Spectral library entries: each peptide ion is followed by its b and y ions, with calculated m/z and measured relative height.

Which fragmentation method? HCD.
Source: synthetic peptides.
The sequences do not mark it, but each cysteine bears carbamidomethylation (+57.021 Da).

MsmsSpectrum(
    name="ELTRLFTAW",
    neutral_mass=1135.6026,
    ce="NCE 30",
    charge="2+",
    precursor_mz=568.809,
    ms2={205.0972: (100.0, "y1"), 243.1339: (2.0, "b2"), 276.1343: (28.0, "y2"), 377.1819: (3.0, "y3"), 500.2827: (5.0, "b4"), 613.3668: (4.0, "b5"), 760.4352: (12.0, "b6"), 793.4355: (2.0, "y6"), 861.4828: (22.0, "b7"), 894.4832: (15.0, "y7"), 932.5200: (54.0, "b8")}
)

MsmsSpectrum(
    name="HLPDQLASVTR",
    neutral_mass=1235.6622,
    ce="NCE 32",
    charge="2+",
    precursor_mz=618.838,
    ms2={175.1190: (3.0, "y1"), 251.1503: (52.0, "b2"), 462.2671: (1.0, "y4"), 493.7669: (4.0, "y9++"), 533.3042: (3.0, "y5"), 550.3090: (2.0, "y10++"), 646.3882: (2.0, "y6"), 774.4468: (11.0, "y7"), 889.4738: (3.0, "y8"), 986.5266: (100.0, "y9"), 1099.6106: (5.0, "y10")}
)

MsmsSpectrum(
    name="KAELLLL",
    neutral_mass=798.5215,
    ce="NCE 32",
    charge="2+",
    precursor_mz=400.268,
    ms2={132.1019: (86.0, "y1"), 200.1394: (8.0, "b2"), 245.1860: (22.0, "y2"), 329.1819: (24.0, "b3"), 442.2660: (68.0, "b4"), 555.3501: (100.0, "b5"), 668.4341: (20.0, "b6")}
)

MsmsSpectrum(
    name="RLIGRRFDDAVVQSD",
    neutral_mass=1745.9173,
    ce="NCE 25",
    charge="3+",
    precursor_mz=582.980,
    ms2={221.0768: (33.3, "y2"), 507.8014: (66.7, "b8++"), 565.3149: (100.0, "b9++"), 650.3677: (33.3, "b11++"), 699.9019: (66.7, "b12++"), 763.9312: (66.7, "b13++")}
)

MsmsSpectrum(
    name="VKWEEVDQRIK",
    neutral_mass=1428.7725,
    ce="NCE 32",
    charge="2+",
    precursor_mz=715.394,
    ms2={147.1128: (4.0, "y1"), 228.1707: (28.0, "b2"), 260.1969: (3.0, "y2"), 414.2500: (19.0, "b3"), 416.2980: (3.0, "y3"), 508.7722: (2.0, "y8++"), 543.2925: (4.0, "b4"), 544.3566: (68.0, "y4"), 585.7988: (9.0, "b9++"), 601.8118: (44.0, "y9++"), 642.3408: (5.0, "b10++"), 659.3835: (16.0, "y5"), 665.8593: (39.0, "y10++"), 672.3351: (5.0, "b5"), 758.4519: (22.0, "y6"), 771.4036: (3.0, "b6"), 886.4305: (9.0, "b7"), 887.4945: (36.0, "y7"), 1016.5371: (46.0, "y8"), 1170.5902: (3.0, "b9"), 1202.6165: (100.0, "y9")}
)